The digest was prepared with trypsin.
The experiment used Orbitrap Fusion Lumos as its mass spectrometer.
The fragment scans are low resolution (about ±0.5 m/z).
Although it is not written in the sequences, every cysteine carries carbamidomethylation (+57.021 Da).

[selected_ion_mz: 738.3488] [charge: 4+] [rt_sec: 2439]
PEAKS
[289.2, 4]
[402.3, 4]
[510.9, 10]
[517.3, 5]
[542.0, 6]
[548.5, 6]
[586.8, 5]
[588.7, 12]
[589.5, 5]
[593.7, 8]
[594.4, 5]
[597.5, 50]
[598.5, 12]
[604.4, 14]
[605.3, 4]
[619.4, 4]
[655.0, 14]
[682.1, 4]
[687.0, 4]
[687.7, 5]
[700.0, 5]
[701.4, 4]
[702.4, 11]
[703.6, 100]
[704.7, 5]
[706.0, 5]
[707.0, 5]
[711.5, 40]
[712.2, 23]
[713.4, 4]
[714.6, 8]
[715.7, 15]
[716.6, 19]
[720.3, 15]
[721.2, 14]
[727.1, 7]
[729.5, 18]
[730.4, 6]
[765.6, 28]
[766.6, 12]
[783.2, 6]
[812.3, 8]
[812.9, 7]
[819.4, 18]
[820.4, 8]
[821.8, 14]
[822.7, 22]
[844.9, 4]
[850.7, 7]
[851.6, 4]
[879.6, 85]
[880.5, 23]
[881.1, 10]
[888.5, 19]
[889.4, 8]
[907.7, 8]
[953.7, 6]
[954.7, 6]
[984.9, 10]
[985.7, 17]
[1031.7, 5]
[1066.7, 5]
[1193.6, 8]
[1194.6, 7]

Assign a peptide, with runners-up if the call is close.
* HHPYSEHVGGDTLVLDPNYSQSDLGGR: 0.99

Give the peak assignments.
y3	289.2
y4	402.3
b14+++	510.9
y11++	597.5
y6	604.4
y6 13C	605.3
y12++	655.0
y13-H2O++	702.4
y13++	711.5
b13++	715.7
b14++	765.6
y8	819.4
y8 13C	820.4
b15++	821.8
b16++	879.6
b7	888.5
b7 13C	889.4
b18++	984.9
b19++	1066.7
y11	1193.6
y11 13C	1194.6

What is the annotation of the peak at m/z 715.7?
The ion observed at m/z 715.7 is b13++. It represents the first 13 residues (HHPYSEHVGGDTL), charge 2+.

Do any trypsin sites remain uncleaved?
There are none.

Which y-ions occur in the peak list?
y3, y4, y6, y8, y11, y12 and y13.

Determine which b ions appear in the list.
b7, b13, b14, b15, b16, b18 and b19.